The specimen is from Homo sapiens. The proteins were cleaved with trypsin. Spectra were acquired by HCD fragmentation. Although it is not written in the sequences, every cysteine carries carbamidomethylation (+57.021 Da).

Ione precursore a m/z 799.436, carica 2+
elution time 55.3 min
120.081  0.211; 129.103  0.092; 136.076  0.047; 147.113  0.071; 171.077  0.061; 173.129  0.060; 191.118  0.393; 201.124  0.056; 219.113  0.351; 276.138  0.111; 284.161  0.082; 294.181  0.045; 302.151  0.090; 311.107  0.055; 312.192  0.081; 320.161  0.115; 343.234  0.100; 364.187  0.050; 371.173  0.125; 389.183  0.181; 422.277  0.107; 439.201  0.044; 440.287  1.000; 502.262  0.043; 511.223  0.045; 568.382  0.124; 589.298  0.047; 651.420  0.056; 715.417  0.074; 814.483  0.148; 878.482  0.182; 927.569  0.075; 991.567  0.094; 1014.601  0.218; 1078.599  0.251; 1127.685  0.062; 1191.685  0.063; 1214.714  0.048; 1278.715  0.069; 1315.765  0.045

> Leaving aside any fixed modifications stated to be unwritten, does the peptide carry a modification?
Yes, namely oxidation on M9.

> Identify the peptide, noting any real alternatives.
AFTSLSLYM[Oxidation]KPPVK [99%]

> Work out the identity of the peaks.
440.29 y4, 191.12 a2, 219.11 b2, 1078.60 y9, 1014.60 y9-CH4SO, 120.08 imm. F, 878.48 y7, 389.18 b4-H2O, 814.48 y7-CH4SO, 568.38 y5, 320.16 b3, 276.14 int. M[Oxidation]K, 422.28 y4-H2O, 343.23 y3, 991.57 y8, 129.10 y1-H2O, 302.15 b3-H2O, 927.57 y8-CH4SO, 715.42 y6, 147.11 y1, 1278.72 y11, 1191.69 y10, 1127.69 y10-CH4SO, 173.13 int. SL-CO, 201.12 int. SL, 651.42 y6-CH4SO, 311.11 int. YM[Oxidation], 364.19 int. SLY, 1214.71 y11-CH4SO, 136.08 imm. Y, 589.30 b6-H2O, 511.22 int. SLYM[Oxidation], 294.18 int. PPV, 1315.77 y12-CH4SO, 439.20 int. YM[Oxidation]K, 502.26 b5-H2O

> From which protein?
Laminin subunit alpha-4 (LAMA4, Q16363), residues 857 to 870.